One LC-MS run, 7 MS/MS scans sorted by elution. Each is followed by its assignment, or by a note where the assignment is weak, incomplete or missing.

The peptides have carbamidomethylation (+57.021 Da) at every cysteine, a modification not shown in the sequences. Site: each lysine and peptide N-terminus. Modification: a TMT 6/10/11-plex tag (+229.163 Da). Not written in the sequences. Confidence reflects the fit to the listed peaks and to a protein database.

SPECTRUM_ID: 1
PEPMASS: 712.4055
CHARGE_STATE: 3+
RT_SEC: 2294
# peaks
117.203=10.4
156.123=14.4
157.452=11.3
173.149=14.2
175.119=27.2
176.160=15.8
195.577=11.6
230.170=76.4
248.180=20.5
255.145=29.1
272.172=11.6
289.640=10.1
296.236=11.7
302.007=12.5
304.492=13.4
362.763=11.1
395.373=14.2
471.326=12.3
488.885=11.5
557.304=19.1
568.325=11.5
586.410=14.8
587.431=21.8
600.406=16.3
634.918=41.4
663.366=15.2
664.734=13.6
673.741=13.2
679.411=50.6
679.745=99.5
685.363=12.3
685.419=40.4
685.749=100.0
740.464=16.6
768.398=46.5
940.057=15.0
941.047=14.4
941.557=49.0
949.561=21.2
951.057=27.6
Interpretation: KSPAKS[+79.9663]PNPSTPR isolated at M+1
ID confidence: probable
Other contenders: none
Matched intensity: 46% | From protein: Ribosomal L1 domain-containing protein 1 (RSL1D1, O76021) | Organism: Homo sapiens | Neutral mass: 2134.195 Da (M+1 peak) | Residues the ladder does not order: S2-K5, P7-N8, P9-T11
Labelled peaks: 175.119 y1; 230.170 tag ion; 255.145 y2-NH3; 272.172 y2; 557.304 y5; 587.431 b1; 600.406 b5++; 634.918 b6-H3PO4++; 679.411 parent-H3PO4+++; 679.745 parent-H3PO4+++ M+1; 740.464 b8-H3PO4++; 768.398 y7

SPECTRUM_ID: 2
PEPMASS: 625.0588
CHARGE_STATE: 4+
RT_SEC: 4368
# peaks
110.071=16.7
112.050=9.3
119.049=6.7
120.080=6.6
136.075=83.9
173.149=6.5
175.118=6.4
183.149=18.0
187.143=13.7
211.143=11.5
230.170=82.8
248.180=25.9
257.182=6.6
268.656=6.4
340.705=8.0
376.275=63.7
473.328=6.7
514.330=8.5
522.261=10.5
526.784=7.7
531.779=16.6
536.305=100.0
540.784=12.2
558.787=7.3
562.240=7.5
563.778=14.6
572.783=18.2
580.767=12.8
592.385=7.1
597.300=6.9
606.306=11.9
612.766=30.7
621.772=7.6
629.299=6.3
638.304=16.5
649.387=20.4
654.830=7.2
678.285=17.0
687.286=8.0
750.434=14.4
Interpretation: RQPS[+79.9663]M[+15.9949]SETMPLYTLCK isolated at M+1
ID confidence: probable
Other contenders: RQPSM[+15.9949]S[+79.9663]ETMPLYTLCK isolated at M+1, outside chance
The site of the modification is ambiguous.
Matched intensity: 71% | From protein: RNA polymerase II subunit A C-terminal domain phosphatase (CTDP1, Q9Y5B0) | Organism: Homo sapiens | Neutral mass: 2496.206 Da (M+1 peak) | Residues the ladder does not order: R1-Q2, P3-T8, P10-Y12
Labelled peaks (best match): 136.075 Imm-Y; 183.149 internal-PL-CO; 211.143 internal-PL; 230.170 tag ion; 268.656 y2++; 340.705 b4-H3PO4++; 376.275 y1; 514.330 b2; 522.261 b7-H3PO4++; 536.305 y2; 562.240 b7-H2O++; 572.783 b8-H3PO4++; 612.766 b8-H2O++; 621.772 b8++; 638.304 b9-H3PO4++; 649.387 y3; 678.285 b9-H2O++; 687.286 b9++; 750.434 y4

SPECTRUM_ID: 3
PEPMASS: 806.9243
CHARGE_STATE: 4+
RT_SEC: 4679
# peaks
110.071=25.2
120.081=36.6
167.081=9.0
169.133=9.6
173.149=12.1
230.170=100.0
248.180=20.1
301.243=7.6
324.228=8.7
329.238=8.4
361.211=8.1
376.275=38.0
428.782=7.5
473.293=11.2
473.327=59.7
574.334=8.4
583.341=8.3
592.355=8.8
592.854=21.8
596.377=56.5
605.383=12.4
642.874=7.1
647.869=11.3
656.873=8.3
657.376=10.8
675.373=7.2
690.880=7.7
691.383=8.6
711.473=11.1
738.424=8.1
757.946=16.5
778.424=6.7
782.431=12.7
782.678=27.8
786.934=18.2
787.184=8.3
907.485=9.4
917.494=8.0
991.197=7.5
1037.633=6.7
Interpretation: VLRPPGGGSNFS[+79.9663]LGFDEPTEQPVRK isolated at M+2
ID confidence: favoured
Other contenders: VLRPPGGGS[+79.9663]NFSLGFDEPTEQPVRK isolated at M+2, outside chance
The site of the modification is ambiguous.
From protein: Jupiter microtubule associated homolog 1 (JPT1, Q9UK76) | Organism: Homo sapiens | Neutral mass: 3223.668 Da (M+2 peak)
Labelled peaks (best match): 120.081 Imm-F; 230.170 tag ion; 301.243 a1; 329.238 b1; 376.275 y1; 428.782 y5++; 473.293 b8-H2O++; 583.341 y8-H2O++; 592.355 y8++; 592.854 y8++ M+1; 656.873 y9++; 657.376 y9++ M+1; 690.880 b12-H3PO4++; 691.383 b12-H3PO4++ M+1; 711.473 y4-NH3; 907.485 y14-H3PO4++

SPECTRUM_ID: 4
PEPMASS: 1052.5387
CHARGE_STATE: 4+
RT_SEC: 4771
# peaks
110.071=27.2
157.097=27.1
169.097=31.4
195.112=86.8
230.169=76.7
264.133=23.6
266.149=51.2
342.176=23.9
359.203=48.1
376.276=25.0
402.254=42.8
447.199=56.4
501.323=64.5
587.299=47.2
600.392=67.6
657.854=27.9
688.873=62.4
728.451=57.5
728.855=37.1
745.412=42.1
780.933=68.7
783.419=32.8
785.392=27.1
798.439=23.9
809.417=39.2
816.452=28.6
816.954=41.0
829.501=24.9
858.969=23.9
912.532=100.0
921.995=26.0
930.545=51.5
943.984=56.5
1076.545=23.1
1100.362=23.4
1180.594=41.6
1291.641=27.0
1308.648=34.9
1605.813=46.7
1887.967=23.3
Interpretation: TAVVQTTPPHDLAAT[+79.9663]QIPPAPPSPSIQGQSVLSYSPSR isolated at M+2
ID confidence: favoured
Other contenders: none
Neutral mass: 4206.126 Da (M+2 peak)
Labelled peaks: 110.071 Imm-H; 169.097 internal-PA; 195.112 internal-PP; 230.169 tag ion; 266.149 internal-PPA; 342.176 y3-NH3; 359.203 y3; 402.254 b2; 447.199 internal-PPHD; 501.323 b3; 600.392 b4; 688.873 b11++; 728.451 b5; 745.412 b12++; 780.933 b13++; 809.417 y7; 816.452 b14++; 816.954 b14++ M+1; 829.501 b6; 912.532 b7-H2O; 921.995 b16-H3PO4++; 930.545 b7; 943.984 y18++; 1076.545 y21++; 1180.594 y11; 1308.648 y12; 1605.813 y15

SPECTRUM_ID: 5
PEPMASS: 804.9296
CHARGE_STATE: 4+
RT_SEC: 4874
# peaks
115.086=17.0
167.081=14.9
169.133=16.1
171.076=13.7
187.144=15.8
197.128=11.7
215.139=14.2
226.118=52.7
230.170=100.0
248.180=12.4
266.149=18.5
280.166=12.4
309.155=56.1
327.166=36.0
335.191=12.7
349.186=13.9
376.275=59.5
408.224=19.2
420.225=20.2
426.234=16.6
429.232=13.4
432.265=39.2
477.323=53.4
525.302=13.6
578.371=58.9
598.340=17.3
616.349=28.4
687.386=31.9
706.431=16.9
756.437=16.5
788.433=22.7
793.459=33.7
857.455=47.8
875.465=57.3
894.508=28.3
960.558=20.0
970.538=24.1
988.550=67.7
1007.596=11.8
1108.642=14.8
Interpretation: TTPSATSLPQTVVMTS[+79.9663]PVTLTSQTTK isolated at M+1
ID confidence: uncertain
Other contenders: TTPSATSLPQT[+79.9663]VVMTSPVTLTSQTTK isolated at M+1, outside chance; TTPSATSLPQTVVMT[+79.9663]SPVTLTSQTTK isolated at M+1, outside chance
The site of the modification is ambiguous.
From protein: Cyclic AMP-dependent transcription factor ATF-1 (ATF1, P18846) | Organism: Homo sapiens | Neutral mass: 3215.689 Da (M+1 peak)
Labelled peaks (best match): 169.133 internal-PV-CO; 187.144 internal-TL-CO; 197.128 internal-PV; 215.139 internal-TL; 226.118 internal-PQ; 230.170 tag ion; 309.155 internal-PQT-H2O; 327.166 internal-PQT; 376.275 y1; 426.234 internal-SLPQ; 432.265 b2; 477.323 y2; 525.302 internal-PQTVV; 578.371 y3; 598.340 b4-H2O; 616.349 b4; 687.386 b5; 706.431 y4; 788.433 b6; 793.459 y5; 857.455 b7-H2O; 875.465 b7; 894.508 y6; 960.558 a8; 970.538 b8-H2O; 988.550 b8; 1007.596 y7; 1108.642 y8

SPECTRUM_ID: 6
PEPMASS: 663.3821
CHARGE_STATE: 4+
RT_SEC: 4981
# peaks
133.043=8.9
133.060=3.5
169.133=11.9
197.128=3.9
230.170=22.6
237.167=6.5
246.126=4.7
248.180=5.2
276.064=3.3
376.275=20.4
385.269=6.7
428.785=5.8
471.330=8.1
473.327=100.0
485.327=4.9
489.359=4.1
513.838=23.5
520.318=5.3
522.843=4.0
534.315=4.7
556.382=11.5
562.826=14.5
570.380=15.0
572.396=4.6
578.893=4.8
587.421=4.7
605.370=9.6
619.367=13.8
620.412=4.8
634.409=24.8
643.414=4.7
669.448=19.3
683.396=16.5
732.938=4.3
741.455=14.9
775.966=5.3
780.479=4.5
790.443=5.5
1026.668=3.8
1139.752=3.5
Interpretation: KLS[+79.9663]SIGIQVDCIQPVPK isolated at M+1
ID confidence: probable
Other contenders: none
Matched intensity: 83% | From protein: Disks large-associated protein 4 (DLGAP4, Q9Y2H0) | Organism: Homo sapiens | Neutral mass: 2649.499 Da (M+1 peak) | Residues the ladder does not order: L2-I5, C11-Q13
Labelled peaks: 133.043 Imm-C(cam); 169.133 internal-PV-CO; 197.128 internal-PV; 230.170 tag ion; 237.167 y2++; 276.064 internal-DC; 376.275 y1; 385.269 b3-H3PO4++; 428.785 b4-H3PO4++; 473.327 y2; 485.327 b5-H3PO4++; 513.838 b6-H3PO4++; 534.315 b5++; 562.826 b6++; 570.380 b7-H3PO4++; 572.396 y3; 587.421 b1; 619.367 b7++; 634.409 b8-H3PO4++; 669.448 y4; 683.396 b8++; 732.938 b9++; 741.455 b10-H3PO4++; 780.479 y5-NH3; 790.443 b10++; 1026.668 b6-H3PO4; 1139.752 b7-H3PO4

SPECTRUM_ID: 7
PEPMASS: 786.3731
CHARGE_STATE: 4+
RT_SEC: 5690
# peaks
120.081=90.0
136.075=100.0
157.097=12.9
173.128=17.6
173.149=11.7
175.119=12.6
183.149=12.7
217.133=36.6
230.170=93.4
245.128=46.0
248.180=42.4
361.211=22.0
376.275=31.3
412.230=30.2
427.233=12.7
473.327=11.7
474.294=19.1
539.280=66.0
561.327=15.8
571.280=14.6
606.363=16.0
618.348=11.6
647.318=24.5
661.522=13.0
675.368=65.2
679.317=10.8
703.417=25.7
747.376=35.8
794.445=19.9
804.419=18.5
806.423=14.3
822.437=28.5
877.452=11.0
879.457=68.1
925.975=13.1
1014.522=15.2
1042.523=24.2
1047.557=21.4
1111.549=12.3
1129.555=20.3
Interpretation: MLSGGFGYSPFLSITDGNM[+15.9949]PGTRPAS[+79.9663]R isolated at M+1
ID confidence: favoured
Other contenders: MLSGGFGYSPFLSITDGNM[+15.9949]PGT[+79.9663]RPASR isolated at M+1, outside chance
The site of the modification is ambiguous.
From protein: Myeloid leukemia factor 2 (MLF2, Q15773) | Organism: Homo sapiens | Neutral mass: 3141.463 Da (M+1 peak)
Labelled peaks (best match): 120.081 Imm-F; 136.075 Imm-Y; 175.119 y1; 217.133 internal-PF-CO; 230.170 tag ion; 245.128 internal-PF; 361.211 b1; 412.230 y4-H3PO4; 474.294 b2; 561.327 b3; 571.280 y11-H3PO4++; 618.348 b4; 675.368 b5; 679.317 y13-H3PO4++; 794.445 a6; 804.419 b6-H2O; 822.437 b6; 879.457 b7; 1014.522 a8; 1042.523 b8; 1111.549 b9-H2O; 1129.555 b9

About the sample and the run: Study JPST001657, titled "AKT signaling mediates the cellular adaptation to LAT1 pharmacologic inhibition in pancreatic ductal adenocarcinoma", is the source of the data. The sample under study is from Homo sapiens. Proteins were cut into peptides with trypsin. Data acquired on Q Exactive.